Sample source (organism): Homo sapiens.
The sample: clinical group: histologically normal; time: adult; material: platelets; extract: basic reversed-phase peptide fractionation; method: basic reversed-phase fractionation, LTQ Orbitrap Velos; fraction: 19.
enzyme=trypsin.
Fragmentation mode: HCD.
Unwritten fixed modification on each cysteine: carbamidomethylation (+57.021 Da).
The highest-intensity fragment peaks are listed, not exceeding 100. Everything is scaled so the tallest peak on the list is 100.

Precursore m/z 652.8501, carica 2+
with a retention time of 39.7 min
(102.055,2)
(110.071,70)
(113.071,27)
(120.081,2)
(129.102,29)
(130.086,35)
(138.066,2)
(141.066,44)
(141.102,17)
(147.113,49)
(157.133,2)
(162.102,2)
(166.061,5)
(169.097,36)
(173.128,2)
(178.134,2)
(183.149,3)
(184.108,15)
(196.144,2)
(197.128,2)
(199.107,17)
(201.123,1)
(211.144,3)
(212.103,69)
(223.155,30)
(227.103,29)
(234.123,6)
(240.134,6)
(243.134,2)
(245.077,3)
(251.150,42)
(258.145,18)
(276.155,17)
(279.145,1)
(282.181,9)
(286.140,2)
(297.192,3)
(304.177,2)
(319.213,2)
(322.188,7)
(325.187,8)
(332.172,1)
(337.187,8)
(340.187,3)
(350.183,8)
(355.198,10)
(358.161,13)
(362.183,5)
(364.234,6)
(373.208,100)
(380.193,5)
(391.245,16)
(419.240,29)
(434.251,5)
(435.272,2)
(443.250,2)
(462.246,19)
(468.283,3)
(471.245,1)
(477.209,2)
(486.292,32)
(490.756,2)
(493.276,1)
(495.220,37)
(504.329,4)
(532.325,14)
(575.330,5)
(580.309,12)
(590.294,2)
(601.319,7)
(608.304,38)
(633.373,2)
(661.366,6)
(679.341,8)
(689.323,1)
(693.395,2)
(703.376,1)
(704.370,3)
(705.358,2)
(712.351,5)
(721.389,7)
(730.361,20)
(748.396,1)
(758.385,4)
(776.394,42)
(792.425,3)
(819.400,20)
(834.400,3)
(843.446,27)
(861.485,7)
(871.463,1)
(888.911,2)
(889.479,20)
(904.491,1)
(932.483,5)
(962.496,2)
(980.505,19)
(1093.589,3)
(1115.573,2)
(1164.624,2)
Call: [Carbamyl]-PALHIEDLPEK - 99%
Calculated mass: 1303.6772 Da
Error: +6.5 ppm
Matched intensity: 72%
Backbone bonds with an ion: 10 of 10
Stretches of unproven order: none
Ions assigned: y1 147.113, y2 276.155, y3 373.208, y4 486.292, y5 601.319, y6 730.361, y7 843.446, y8 980.505, y8 2+ 490.756, y9 1093.589, y10 1164.624, b1 141.066, b2 212.103, b3 325.187, b4 462.246, b5 575.330, b6 704.370, b7 819.400, b8 932.483, y1-H2O 129.102, y1-NH3 130.086, y2-H2O 258.145, y3-H2O 355.198, y4-H2O 468.283, y6-H2O 712.351, y8-H2O 962.496, a1 113.071, a2 184.108, a3 297.192, a4 434.251, a8 904.491, LP-CO internal 183.149, PE-CO internal 199.107, LP internal 211.144, LH-CO internal 223.155, PE internal 227.103, IE internal 243.134, ED internal 245.077, LH internal 251.150, ALH internal 322.188, LPE internal 340.187, IED internal 358.161, HIE-H2O internal 362.183, LHI internal 364.234, HIE internal 380.193, ALHI internal 435.272, IEDL internal 471.245, LHIE internal 493.276, HIED internal 495.220, imm E 102.055, imm H 110.071